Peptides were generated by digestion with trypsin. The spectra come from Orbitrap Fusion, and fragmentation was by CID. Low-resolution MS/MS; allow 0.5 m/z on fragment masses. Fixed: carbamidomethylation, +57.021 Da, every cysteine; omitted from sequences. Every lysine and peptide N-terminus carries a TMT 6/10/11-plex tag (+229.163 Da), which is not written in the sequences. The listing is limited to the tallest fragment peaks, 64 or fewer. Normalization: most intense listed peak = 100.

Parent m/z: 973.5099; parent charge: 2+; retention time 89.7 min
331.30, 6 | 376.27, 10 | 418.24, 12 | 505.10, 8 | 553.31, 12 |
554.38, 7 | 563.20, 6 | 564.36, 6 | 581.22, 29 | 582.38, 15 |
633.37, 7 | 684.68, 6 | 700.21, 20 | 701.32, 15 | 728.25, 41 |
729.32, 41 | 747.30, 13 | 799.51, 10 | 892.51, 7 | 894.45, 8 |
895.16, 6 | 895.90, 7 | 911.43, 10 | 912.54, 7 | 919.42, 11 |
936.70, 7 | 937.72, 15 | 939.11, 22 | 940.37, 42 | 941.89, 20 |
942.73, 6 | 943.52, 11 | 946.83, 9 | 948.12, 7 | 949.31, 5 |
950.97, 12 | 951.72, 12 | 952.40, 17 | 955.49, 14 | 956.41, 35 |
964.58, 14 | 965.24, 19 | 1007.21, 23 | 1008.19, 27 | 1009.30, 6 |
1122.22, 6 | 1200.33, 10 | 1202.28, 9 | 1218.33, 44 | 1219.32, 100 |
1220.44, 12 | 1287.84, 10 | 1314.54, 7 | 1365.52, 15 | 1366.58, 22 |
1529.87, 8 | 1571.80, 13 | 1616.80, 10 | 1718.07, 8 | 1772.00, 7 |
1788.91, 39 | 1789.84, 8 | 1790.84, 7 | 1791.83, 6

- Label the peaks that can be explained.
  y1+ 376.27
y2+ 505.10
y3+ 633.37
y4+ 747.30
y6+ 1007.21
y8+ 1218.33
y9+ 1365.52
b1+ 331.30
b2+ 418.24
b3+ 581.22
b4+ 728.25
b6+ 939.11
y5-H2O+ 892.51
y8-H2O+ 1200.33
b3-H2O+ 563.20
a3+ 553.31
a4+ 700.21
parent-H2O++ 964.58
b3+ isotope 582.38

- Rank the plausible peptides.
  #1 TSYFPNPYNQEK [0.99]

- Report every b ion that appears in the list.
  b1, b2, b3, b4 and b6.

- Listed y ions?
  y1, y2, y3, y4, y6, y8 and y9.

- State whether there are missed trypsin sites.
  No missed sites.

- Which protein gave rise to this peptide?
  Secretogranin-2 (SCG2, P13521), residues 450 to 461.